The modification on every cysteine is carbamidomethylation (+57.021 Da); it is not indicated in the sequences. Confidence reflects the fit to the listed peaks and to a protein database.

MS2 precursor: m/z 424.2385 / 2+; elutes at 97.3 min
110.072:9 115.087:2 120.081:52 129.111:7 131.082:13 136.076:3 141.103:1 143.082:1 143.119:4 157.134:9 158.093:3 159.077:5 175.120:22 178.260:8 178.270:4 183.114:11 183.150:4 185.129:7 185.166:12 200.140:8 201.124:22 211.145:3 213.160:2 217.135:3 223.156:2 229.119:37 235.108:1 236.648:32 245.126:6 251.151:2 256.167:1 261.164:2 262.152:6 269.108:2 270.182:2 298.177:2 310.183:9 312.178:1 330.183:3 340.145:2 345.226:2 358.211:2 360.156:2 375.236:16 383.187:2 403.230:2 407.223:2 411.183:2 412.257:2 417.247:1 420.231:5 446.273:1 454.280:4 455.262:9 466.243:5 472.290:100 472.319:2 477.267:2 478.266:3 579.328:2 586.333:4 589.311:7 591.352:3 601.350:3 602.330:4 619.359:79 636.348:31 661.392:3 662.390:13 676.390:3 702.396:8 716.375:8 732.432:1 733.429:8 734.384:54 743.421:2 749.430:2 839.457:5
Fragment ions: 175.12 is y1 +R | 262.15 is y2 +S | 375.24 is y3 +I | 472.29 is y4 +P | 236.65 is y4²⁺ | 619.36 is y5 +F | 310.18 is y5²⁺ | 734.38 is y6 +D | 229.12 is b2 +ID | 158.09 is y1-NH3 | 245.13 is y2-NH3 | 358.21 is y3-NH3 | 454.28 is y4-H2O | 455.26 is y4-NH3 | 601.35 is y5-H2O | 602.33 is y5-NH3 | 716.38 is y6-H2O | 201.12 is a2 | 183.15 is PI-CO internal | 211.15 is PI internal | 298.18 is PIS internal | 360.16 is DFP internal | 120.08 is imm F
Proposed peptide: IDFPISR
Confidence in the match: 99%
Runners-up: nothing close
PTMs: none
Monoisotopic mass: 846.4600 Da
Precursor error: +2.9 ppm
Protein: Denitrification transcriptional regulator protein, CRP family (nnrR, Q2JYC0)
Neutral mass: 846.462 Da
Order taken from the database: none

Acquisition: Sample organism: Rhizobium etli CFN 42. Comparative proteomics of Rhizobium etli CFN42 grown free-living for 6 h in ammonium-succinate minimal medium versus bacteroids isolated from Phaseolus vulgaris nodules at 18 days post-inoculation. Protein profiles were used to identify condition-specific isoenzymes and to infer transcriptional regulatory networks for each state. Sample details: strain: CFN42; material: bacteroids from root nodules; setting: symbiosis with Phaseolus vulgaris; time: 18 days post-inoculation. Proteolysis was carried out with trypsin. Instrument: LTQ, HCD.